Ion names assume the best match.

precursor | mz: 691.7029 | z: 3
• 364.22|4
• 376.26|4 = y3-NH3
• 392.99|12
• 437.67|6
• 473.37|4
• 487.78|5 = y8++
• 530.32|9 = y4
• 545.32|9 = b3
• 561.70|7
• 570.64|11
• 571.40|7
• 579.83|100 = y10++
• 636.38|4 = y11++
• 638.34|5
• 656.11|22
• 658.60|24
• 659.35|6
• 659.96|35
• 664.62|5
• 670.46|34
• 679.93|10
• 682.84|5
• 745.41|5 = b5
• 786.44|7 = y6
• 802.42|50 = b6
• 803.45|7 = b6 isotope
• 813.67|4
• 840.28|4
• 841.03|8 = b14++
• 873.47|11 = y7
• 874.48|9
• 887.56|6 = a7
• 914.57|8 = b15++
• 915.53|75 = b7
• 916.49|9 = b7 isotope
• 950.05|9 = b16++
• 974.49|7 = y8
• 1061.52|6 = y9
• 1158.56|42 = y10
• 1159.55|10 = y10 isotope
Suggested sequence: (+229.16)-SVELSGLPSTSQQHFAR 0.99
PTMs: a TMT 6/10/11-plex tag on the N-terminus; Elemental formula: C87[13C]4H146N25[15N]O29; Precursor error: +0.7 ppm; Cleavages seen: 12 of 16; Protein's organism: Homo sapiens; Measured neutral mass: 2072.087 Da; Residues whose order the peaks leave open: S1-E3, L4-S5

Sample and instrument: Sample origin: Homo sapiens. Recorded for this sample: run type: fraction series; strain: Jurkat; material: cells; health: T-cell acute lymphoblastic leukemia cell line; time: 4 hours; tmt channels: vehicle (DMSO) x3, ALV1 1 µM, ALV2 1 µM; fraction: 3. Proteins were cut into peptides with trypsin. MS2 spectra: CID, acquired on Orbitrap Fusion Lumos. Expect fragment mass errors of up to 0.5 m/z.